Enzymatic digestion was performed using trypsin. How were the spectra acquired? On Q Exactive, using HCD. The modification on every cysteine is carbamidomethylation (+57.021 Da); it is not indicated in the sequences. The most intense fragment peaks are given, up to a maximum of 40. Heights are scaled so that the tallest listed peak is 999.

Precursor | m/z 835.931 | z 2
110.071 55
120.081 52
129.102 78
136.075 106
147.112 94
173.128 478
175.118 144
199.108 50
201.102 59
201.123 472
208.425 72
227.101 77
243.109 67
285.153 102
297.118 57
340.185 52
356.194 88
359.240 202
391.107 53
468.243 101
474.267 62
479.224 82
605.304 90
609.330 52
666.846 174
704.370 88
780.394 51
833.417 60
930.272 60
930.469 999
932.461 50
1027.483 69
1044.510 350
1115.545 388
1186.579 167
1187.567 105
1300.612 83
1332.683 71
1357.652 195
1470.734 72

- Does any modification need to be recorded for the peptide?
  No modifications to list.

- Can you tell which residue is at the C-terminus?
  R, arginine.

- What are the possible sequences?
  TVLGNAANPEVMDLAR
Estimated probability: 0.99

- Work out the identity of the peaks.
  a2 (173.128), y1 (175.118), internal PE-CO (199.108), b2 (201.123), internal PE (227.101), internal GNA (243.109), internal LGN (285.153), internal LGNA (356.194), y3 (359.240), b5-NH3 (468.243), y4 (474.267), y5 (605.304), b7-H2O (609.330), y6 (704.370), y7 (833.417), y8 (930.469), y9-NH3 (1027.483), y9 (1044.510), y10 (1115.545), y11 (1186.579), y12 (1300.612), y13 (1357.652), y14 (1470.734)

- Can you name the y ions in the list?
  y1, y3, y4, y5, y6, y7, y8, y9, y10, y11, y12, y13 and y14.